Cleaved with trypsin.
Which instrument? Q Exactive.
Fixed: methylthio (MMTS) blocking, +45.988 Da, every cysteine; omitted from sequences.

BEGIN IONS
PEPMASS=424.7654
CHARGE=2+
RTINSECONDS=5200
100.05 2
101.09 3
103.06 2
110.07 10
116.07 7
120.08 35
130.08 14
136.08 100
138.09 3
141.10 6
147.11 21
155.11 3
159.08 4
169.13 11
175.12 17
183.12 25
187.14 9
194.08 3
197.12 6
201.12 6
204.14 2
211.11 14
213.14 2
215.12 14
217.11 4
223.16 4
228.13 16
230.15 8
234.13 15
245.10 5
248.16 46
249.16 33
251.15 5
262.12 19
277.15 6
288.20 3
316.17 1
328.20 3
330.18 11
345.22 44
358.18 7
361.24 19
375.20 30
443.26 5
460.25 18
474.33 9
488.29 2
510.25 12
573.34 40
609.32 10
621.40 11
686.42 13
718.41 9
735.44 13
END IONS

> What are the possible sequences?
LNFLITK, 95%

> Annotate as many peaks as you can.
F immonium 120.08; b2 228.13; y2-H2O 230.15; y2 248.16; b3-NH3 358.18; y3 361.24; b3 375.20; y4 474.33; b4 488.29; y5 621.40; y6-NH3 718.41; y6 735.44

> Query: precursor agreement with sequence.
We calculate m/z 424.7656, so the error is -0.6 ppm.